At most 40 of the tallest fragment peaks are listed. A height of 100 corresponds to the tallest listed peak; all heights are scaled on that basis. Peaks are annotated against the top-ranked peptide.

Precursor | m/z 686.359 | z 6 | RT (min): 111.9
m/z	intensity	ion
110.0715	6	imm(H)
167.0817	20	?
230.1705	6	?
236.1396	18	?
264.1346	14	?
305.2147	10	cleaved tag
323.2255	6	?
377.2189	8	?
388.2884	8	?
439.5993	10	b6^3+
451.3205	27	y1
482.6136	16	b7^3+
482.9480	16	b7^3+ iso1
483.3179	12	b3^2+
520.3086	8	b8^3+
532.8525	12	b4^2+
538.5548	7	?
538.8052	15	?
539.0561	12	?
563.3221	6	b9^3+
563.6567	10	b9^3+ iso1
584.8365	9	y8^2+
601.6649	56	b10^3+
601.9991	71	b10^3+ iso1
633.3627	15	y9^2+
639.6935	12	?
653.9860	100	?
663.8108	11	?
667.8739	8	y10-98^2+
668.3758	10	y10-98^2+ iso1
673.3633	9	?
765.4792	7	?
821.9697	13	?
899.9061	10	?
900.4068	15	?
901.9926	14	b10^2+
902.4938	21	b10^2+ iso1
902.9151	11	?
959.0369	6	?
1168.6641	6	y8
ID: (tmtpro)-VK(tmtpro)EVHDELEDLPS(ph)PPPPLS(ph)PPPTTSPHK(tmtpro) (confidence 0.90)
Formula: C161[13C]21H291N37[15N]6O59P2
Share of listed intensity explained: 53%
Bonds covered: 10 of 27
Organism: Homo sapiens
Neutral mass: 4112.110 Da

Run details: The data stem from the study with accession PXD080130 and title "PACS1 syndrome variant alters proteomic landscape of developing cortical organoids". Material from Homo sapiens was analysed. Recorded for this sample: material: cortical organoids. Digestion enzyme: trypsin. How were the spectra acquired? On Orbitrap Fusion Lumos, using HCD.